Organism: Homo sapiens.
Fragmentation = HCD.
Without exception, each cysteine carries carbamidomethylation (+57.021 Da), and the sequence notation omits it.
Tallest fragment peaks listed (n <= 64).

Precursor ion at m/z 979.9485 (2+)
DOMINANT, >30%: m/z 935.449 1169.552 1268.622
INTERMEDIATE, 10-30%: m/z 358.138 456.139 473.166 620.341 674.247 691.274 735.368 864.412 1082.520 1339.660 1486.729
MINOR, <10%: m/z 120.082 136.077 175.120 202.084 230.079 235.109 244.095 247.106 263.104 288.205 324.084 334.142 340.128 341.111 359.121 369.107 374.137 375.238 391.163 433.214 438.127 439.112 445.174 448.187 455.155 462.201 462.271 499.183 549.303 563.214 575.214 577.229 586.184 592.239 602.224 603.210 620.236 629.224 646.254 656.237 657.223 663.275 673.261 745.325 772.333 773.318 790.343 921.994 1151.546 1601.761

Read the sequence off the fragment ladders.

Since the precursor at m/z 979.9485 has charge 2+, its neutral mass is 1957.882 Da.

The y series is read from the C-terminus and starts from water plus a proton (19.018):
y1 175.120: +156.102 = R
y2 288.205: +113.085 = L/I
y3 375.238: +87.033 = S
y4 462.271: +87.033 = S
y5 549.303: +87.032 = S
y6 620.341: +71.038 = A
y7 735.368: +115.027 = D
y8 864.412: +129.044 = E
y9 935.449: +71.037 = A
y10 1082.520: +147.071 = F
y11 1169.552: +87.032 = S
y12 1268.622: +99.070 = V
y13 1339.660: +71.038 = A
y14 1486.729: +147.069 = F
y15 1601.761: +115.032 = D
The last y ion falls 357.13 short of MH+, which corresponds to an unread stretch

Take a proton (1.007) as the start and read the b series from the N-terminus:
b2 230.079: +229.072 = a gap that fits D + N (order open)
b3 358.138: +128.059 = Q
b4 473.166: +115.028 = D
b5 620.236: +147.070 = F
b6 691.274: +71.038 = A
b7 790.343: +99.069 = V

Partial sequence: [gap 229.072]QDFAVSFAEDASSSLR. Read L as L or I.

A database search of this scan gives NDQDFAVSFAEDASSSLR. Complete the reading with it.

ND weighs 229.070, for the gap of 229.072.
Calculated mass 1957.865 Da; observed 1957.882 Da.

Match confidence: high, 99%
Ions assigned: 120.082 imm. F; 175.120 y1; 202.084 a2; 230.079 b2; 235.109 int. SF; 244.095 int. DQ; 263.104 int. DF; 288.205 y2; 334.142 int. DFA; 340.128 b3-H2O; 341.111 b3-NH3; 358.138 b3; 359.121 int. DQD; 375.238 y3; 391.163 int. QDF; 433.214 int. DFAV; 445.174 a4; 455.155 b4-H2O; 456.139 b4-NH3; 462.201 int. QDFA; 462.271 y4; 473.166 b4; 549.303 y5; 592.239 a5; 602.224 b5-H2O; 603.210 b5-NH3; 620.236 b5; 620.341 y6; 663.275 a6; 673.261 b6-H2O; 674.247 b6-NH3; 691.274 b6; 735.368 y7; 772.333 b7-H2O; 773.318 b7-NH3; 790.343 b7; 864.412 y8; 935.449 y9; 1082.520 y10; 1151.546 y11-H2O; 1169.552 y11; 1268.622 y12; 1339.660 y13; 1486.729 y14; 1601.761 y15